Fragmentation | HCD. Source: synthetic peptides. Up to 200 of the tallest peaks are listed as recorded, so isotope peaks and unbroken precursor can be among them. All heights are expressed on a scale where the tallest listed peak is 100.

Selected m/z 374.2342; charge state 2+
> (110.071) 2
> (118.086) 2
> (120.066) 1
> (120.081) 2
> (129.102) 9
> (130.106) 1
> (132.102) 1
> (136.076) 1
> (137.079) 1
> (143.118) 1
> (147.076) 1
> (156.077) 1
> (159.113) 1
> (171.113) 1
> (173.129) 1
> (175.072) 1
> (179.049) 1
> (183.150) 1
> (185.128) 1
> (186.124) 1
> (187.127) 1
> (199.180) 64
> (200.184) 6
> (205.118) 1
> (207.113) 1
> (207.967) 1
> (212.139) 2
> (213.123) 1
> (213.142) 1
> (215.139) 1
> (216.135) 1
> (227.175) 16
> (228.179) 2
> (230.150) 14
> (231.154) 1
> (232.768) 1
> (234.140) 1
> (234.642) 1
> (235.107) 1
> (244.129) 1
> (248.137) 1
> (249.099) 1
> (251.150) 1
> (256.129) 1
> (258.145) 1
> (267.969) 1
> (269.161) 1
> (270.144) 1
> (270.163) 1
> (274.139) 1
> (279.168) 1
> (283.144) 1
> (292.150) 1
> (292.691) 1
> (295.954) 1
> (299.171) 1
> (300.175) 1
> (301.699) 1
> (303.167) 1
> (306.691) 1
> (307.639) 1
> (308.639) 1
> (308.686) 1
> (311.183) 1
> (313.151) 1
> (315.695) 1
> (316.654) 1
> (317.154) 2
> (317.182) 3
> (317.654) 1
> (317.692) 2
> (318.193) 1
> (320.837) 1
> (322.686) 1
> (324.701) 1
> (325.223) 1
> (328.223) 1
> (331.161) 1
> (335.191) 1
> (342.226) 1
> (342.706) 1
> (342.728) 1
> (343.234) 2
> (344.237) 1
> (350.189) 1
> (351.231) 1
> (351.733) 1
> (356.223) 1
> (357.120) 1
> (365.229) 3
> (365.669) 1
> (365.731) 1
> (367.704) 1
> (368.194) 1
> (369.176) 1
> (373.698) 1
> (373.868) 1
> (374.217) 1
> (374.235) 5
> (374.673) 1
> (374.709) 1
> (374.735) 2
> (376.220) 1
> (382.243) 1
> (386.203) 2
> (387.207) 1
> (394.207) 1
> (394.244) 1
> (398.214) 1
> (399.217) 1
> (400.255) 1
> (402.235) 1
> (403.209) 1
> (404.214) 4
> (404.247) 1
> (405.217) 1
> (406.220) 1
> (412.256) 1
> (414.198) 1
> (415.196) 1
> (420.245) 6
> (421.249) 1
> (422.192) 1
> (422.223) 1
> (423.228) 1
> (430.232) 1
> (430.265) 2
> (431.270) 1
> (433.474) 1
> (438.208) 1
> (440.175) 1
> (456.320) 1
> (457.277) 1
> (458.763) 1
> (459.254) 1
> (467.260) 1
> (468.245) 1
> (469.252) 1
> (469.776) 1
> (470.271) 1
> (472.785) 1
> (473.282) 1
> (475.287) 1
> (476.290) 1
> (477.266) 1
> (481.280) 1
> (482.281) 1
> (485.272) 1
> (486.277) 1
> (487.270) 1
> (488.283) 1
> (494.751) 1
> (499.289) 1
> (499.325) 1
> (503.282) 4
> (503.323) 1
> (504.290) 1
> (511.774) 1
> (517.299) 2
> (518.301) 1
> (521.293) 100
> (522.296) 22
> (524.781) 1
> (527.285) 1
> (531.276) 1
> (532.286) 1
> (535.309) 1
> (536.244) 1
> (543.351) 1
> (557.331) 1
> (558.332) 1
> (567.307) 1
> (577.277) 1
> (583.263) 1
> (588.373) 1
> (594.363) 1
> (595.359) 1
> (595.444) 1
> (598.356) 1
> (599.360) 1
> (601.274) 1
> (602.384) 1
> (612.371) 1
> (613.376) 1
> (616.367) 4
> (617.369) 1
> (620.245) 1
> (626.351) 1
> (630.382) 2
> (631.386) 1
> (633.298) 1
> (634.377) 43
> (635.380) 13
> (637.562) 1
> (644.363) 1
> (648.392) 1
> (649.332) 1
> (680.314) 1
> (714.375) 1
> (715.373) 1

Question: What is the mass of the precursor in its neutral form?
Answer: The neutral mass is 746.454 Da, from (m/z − 1.00728) × 2.

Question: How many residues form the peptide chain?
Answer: The peptide is 7 residues long.

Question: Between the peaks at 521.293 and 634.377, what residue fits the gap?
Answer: Between the peaks lies a gap of 113.084, matching leucine or isoleucine (L/I), for which the residue mass is 113.084.

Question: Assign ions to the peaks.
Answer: 118.086 y_1, 147.076 int SS-CO, 175.072 int SS, 199.180 a_2, 200.184 a_2 13C, 205.118 y_2, 212.139 int TK-H2O, 213.142 int TK-H2O 13C, 215.139 int IT, 216.135 int KS, 227.175 b_2, 228.179 b_2 13C, 230.150 int TK, 231.154 int TK 13C, 274.139 y_3-H2O, 292.150 y_3, 299.171 int TKS-H2O, 300.175 int TKS-H2O 13C, 303.167 int KSS, 306.691 b_6-H2O²⁺, 308.686 y_6-H2O²⁺, 315.695 b_6²⁺, 317.182 int TKS, 317.692 y_6²⁺, 318.193 y_6²⁺ 13C, 325.223 int ITK-H2O, 328.223 b_3, 343.234 int ITK, 344.237 int ITK 13C, 365.229 parent-H2O²⁺, 365.731 parent-H2O²⁺ 13C, 374.235 parent²⁺, 374.735 parent²⁺ 13C, 402.235 y_4-H2O, 404.214 int TKSS, 405.217 int TKSS 13C, 406.220 int TKSS 13C2, 420.245 y_4, 421.249 y_4 13C, 430.265 int ITKS, 431.270 int ITKS 13C, 456.320 b_4, 503.282 y_5-H2O, 504.290 y_5-H2O 13C, 521.293 y_5, 522.296 y_5 13C, 543.351 b_5, 602.384 a_6, 612.371 b_6-H2O, 613.376 b_6-H2O 13C, 616.367 y_6-H2O, 617.369 y_6-H2O 13C, 630.382 b_6, 631.386 b_6 13C, 634.377 y_6, 635.380 y_6 13C

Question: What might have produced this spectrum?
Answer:
- IITKSSV (confidence 99%)

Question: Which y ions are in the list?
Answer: y1, y2, y3, y4, y5 and y6.

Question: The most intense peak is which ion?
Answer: m/z 521.293 is identified as y_5, representing the last 5 residues (TKSSV), charge 1+.

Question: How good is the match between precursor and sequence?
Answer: Calc. m/z 374.2342, error +0.1 ppm.